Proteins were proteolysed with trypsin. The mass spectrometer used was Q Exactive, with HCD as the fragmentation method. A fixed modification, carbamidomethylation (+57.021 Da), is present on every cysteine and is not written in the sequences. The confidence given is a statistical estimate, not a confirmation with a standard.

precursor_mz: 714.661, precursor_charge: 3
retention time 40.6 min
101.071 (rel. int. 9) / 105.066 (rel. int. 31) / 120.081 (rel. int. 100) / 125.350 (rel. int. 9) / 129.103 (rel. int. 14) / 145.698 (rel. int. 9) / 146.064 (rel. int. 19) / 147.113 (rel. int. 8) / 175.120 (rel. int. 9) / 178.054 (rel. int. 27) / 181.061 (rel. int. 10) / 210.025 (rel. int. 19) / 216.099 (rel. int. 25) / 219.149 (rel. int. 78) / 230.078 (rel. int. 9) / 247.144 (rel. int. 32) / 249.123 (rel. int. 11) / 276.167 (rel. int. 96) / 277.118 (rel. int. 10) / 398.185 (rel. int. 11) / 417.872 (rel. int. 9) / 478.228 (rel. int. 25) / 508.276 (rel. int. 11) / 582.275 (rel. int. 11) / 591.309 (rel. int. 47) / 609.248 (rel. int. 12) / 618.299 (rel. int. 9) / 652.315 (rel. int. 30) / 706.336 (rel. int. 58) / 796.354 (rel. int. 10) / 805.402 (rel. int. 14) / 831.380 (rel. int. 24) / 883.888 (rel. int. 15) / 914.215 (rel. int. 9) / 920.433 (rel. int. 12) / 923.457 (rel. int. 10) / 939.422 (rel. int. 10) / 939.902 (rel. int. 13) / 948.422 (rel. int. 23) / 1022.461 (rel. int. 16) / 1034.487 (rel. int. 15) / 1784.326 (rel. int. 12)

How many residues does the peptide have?
It has 18 residues.

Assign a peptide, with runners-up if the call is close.
VFENNNFDKNDVDLSDTR
Est. probability: 99%
Competing matches: none close

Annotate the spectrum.
y1 at 175.120, y2 at 276.167, y4 at 478.228, y5 at 591.309, y6 at 706.336, y7 at 805.402, y8 at 920.433, y9 at 1034.487, y15^2 at 883.888, y16^2 at 948.422, b2 at 247.144, y16-18^2 at 939.422, y16-17^2 at 939.902, a2 at 219.149, internal ND at 230.078, internal FE-28 at 249.123, internal FE at 277.118, Imm-F at 120.081